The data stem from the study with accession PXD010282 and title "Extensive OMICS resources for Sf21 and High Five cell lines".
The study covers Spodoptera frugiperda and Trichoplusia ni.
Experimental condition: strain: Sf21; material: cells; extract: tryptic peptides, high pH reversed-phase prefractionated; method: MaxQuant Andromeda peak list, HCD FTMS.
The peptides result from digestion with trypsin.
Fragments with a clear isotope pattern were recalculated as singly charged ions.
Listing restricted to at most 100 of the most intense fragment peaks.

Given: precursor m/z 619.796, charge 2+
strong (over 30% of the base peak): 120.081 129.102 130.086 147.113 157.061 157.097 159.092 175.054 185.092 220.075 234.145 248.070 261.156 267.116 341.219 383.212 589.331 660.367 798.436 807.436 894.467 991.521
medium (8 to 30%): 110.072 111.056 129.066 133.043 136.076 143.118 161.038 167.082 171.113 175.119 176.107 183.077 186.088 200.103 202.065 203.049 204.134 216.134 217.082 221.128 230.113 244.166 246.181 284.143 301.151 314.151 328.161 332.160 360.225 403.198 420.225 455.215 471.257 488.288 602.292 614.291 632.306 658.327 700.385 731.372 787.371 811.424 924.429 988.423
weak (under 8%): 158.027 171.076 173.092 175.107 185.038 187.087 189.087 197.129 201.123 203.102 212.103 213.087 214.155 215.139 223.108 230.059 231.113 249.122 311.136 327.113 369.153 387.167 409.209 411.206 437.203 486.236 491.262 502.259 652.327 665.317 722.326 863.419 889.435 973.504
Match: C[Carbamidomethyl]SPSFATQVGGK
How sure: 0.99
Mods: carbamidomethylation on C1 | Chemical formula: C52H83N15O18S | Bonds covered: 10 of 11 | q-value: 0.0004 | Precursor neutral mass: 1237.577 Da | Peptide ends: one end was not made by the enzyme | Order not shown by the fragments: C1-S2
Labelled peaks:
120.081  imm(F)
129.102  y1-H2O
130.086  y1-NH3
133.043  a1
147.113  y1
204.134  y2
220.075  a2
230.059  b2-H2O
248.070  b2
261.156  y3
301.151  internal ATQ
314.151  internal PSF-H2O
327.113  b3-H2O
332.160  internal PSF
360.225  y4
403.198  internal PSFA
471.257  y5-NH3
488.288  y5
589.331  y6
632.306  internal PSFATQ
660.367  y7
807.436  y8
894.467  y9
973.504  y10-H2O
991.521  y10